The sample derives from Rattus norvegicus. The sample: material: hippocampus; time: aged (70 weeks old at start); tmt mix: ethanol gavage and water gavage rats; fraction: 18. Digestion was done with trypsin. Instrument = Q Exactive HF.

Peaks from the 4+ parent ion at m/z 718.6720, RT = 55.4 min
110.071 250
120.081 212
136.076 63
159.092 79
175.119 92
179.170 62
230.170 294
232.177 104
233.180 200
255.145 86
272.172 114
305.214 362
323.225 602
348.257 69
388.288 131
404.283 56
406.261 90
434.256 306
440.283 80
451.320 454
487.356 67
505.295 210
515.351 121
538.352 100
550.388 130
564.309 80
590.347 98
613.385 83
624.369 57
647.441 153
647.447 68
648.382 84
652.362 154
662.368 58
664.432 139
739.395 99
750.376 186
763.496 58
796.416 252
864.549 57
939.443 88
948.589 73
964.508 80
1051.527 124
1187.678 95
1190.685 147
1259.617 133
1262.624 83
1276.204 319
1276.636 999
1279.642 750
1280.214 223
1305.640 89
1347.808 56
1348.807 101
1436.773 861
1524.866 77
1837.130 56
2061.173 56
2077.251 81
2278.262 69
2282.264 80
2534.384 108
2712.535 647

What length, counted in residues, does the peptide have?
Length: 19 residues.

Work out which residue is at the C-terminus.
K (lysine).

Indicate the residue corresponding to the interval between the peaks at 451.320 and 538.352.
Here the gap is 87.032, a match for serine (S) with its residue mass of 87.032.

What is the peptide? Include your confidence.
[TMTpro]-EAFSGPAAGK[TMTpro]PFRPQALSK[TMTpro]
Confidence in the match: 0.99

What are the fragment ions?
[(451.320, "y1"), (305.214, "intact tag"), (434.256, "b1"), (796.416, "b5"), (120.081, "imm F"), (505.295, "b2"), (652.362, "b3"), (538.352, "y2"), (739.395, "b4"), (406.261, "a1"), (964.508, "b7"), (1524.866, "b10"), (624.369, "a3"), (1837.130, "y11"), (1347.808, "y9")]

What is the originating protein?
RCG55996 (rCG_55996, A6IAZ6), residues 805 to 823 (other genes whose proteins hold it: 1).

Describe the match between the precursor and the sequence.
The m/z should be 718.6720 in theory, so the error is 0.0 ppm.

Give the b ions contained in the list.
b1, b2, b3, b4, b5, b7 and b10.